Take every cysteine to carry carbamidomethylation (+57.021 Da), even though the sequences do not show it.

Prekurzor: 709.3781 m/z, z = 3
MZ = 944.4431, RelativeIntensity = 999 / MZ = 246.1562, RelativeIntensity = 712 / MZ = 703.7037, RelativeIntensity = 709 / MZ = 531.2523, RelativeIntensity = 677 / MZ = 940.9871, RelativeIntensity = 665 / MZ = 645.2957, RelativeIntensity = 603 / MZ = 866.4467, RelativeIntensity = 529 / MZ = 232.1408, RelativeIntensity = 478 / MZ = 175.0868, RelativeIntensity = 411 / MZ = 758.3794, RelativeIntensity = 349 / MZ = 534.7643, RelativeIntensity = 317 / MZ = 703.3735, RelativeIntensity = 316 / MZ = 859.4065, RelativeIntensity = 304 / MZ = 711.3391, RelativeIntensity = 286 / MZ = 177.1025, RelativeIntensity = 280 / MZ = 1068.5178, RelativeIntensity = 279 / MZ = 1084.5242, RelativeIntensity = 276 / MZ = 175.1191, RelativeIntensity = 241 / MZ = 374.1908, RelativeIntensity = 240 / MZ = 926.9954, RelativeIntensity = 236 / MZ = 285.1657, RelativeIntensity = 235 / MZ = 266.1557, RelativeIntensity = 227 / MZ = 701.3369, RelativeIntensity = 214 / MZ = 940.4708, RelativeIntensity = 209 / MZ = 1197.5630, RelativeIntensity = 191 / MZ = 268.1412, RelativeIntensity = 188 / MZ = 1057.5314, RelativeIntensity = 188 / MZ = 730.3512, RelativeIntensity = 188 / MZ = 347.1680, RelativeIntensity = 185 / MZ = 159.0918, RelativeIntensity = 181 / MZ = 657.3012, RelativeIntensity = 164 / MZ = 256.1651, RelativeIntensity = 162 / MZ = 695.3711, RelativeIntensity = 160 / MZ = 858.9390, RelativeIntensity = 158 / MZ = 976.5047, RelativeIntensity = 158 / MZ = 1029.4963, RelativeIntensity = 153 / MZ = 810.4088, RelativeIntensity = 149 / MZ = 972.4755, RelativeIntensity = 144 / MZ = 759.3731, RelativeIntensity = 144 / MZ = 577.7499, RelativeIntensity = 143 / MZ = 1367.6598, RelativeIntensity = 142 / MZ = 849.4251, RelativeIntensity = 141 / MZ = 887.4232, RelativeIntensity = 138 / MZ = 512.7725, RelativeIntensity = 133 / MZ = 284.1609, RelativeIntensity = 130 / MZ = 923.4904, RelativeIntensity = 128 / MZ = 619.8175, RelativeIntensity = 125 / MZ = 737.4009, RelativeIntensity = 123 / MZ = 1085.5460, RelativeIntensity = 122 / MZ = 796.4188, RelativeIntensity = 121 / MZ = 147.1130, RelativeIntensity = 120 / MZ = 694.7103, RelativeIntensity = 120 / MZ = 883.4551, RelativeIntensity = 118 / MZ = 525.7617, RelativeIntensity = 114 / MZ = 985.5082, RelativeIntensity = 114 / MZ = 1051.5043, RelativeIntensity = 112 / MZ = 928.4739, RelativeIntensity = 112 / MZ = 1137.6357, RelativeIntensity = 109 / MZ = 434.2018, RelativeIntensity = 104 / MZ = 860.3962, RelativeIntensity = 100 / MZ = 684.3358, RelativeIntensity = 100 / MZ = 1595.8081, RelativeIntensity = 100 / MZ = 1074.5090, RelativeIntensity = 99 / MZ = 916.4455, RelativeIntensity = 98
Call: GPVREGDVLTLLESEREAR [99%]
Modified residues: none | Calculated monoisotopic mass: 2125.1127 Da | Precursor mass error: -0.1 ppm | Bonds covered: 10 of 18 | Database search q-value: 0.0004
Annotation:
y1	175.1191
y2	246.1562
y4^2	266.1557
b7-H2O^2	347.1680
y6^2	374.1908
b10^2	512.7725
prec-H2O^3	703.3735
prec-NH3^3	703.7037
b7	711.3391
y6-NH3	730.3512
b8	810.4088
y15^2	858.9390
b9	923.4904
y16-NH3^2	928.4739
b17^2	940.9871
y8-NH3	972.4755
b18^2	976.5047
y9-NH3	1085.5460
b11	1137.6357
b15	1595.8081

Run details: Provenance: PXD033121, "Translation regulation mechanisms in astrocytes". The material is from Mus musculus. Digestion protease: trypsin. Fragmentation was carried out by HCD, with Q Exactive HF as the instrument.